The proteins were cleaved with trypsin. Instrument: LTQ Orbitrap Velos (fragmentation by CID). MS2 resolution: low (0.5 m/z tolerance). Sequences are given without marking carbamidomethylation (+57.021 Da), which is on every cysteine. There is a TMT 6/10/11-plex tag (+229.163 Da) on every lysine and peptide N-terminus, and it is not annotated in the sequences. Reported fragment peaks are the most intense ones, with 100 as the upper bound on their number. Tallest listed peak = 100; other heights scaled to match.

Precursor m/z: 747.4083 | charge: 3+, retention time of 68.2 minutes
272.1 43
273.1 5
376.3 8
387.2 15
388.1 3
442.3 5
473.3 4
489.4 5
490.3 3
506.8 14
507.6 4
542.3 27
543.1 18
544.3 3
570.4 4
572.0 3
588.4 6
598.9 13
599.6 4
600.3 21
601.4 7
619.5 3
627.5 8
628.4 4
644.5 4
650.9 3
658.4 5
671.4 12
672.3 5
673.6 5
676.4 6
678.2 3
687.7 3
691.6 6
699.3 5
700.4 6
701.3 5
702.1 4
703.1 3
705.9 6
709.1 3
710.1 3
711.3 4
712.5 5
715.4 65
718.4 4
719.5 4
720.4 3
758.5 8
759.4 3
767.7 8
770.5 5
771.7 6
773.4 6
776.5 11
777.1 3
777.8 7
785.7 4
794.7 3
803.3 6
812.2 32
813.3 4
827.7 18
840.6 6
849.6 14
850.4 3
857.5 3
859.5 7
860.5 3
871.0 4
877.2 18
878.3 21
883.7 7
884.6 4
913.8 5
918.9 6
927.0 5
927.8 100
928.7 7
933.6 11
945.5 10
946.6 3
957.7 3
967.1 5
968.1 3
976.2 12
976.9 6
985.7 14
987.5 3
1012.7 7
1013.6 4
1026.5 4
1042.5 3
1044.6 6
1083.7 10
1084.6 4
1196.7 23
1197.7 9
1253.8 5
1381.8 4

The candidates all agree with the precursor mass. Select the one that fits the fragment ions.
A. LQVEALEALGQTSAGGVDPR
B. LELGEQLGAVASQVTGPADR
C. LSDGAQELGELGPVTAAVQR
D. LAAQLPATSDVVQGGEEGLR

A: LQVEALEALGQTSAGGVDPR. Matched b and y fragment ions: 19 for A, 5 for B, 9 for C and 5 for D.

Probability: 99%
What each peak is: 272.1 y2 | 387.2 y3 | 600.3 y6 | 671.4 y7 | 859.5 y9 | 987.5 y10 | 1044.6 y11 | 570.4 b3 | 770.5 b5 | 883.7 b6 | 1012.7 b7 | 506.8 b7^2+ | 1083.7 b8 | 1196.7 b9 | 598.9 b9^2+ | 1253.8 b10 | 627.5 b10^2+ | 1381.8 b11 | 849.6 b15^2+ | 878.3 b16^2+ | 927.8 b17^2+ | 776.5 b13-H2O^2+ | 812.2 b14-H2O^2+ | 976.2 b18-H2O^2+ | 542.3 a3 | 388.1 y3 13C | 601.4 y6 13C | 672.3 y7 13C | 860.5 y9 13C | 884.6 b6 13C | 1013.6 b7 13C | 1084.6 b8 13C | 1197.7 b9 13C